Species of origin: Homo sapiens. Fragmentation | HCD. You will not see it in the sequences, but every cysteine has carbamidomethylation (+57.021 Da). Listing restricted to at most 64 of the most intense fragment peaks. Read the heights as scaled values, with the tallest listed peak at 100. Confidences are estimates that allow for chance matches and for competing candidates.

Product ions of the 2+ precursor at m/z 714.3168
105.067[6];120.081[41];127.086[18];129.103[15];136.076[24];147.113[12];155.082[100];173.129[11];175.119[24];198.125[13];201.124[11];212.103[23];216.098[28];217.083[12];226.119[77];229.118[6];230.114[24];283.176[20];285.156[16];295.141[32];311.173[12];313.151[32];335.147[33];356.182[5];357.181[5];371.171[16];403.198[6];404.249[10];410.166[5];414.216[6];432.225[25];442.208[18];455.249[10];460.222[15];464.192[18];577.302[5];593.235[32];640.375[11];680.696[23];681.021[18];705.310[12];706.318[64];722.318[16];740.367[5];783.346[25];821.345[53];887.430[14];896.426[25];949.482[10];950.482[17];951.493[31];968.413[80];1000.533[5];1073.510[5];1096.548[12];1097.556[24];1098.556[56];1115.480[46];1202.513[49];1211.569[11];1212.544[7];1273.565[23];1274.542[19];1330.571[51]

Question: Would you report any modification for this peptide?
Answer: None.

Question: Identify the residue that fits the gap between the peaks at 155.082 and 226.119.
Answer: The residue mass of alanine (A) is 71.037, which matches the gap of 71.037.

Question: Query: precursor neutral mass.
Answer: A neutral mass of 1426.619 Da follows from (m/z − 1.00728) × 2.

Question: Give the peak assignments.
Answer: imm(F) = 120.081 | a2 = 127.086 | b2 = 155.082 | y1 = 175.119 | a3 = 198.125 | int. DI-CO = 201.124 | int. GAS = 216.098 | b3 = 226.119 | int. DI = 229.118 | a4 = 285.156 | b4-H2O = 295.141 | b4 = 313.151 | y2 = 335.147 | a5 = 432.225 | b5-H2O = 442.208 | b5 = 460.222 | y3 = 464.192 | y4 = 593.235 | parent-H2O^2 = 705.310 | y5 = 706.318 | b7 = 722.318 | y6 = 821.345 | y7 = 968.413 | y8 = 1115.480 | y9 = 1202.513 | y11 = 1330.571

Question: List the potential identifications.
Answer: PGASFFDIEECR, 0.99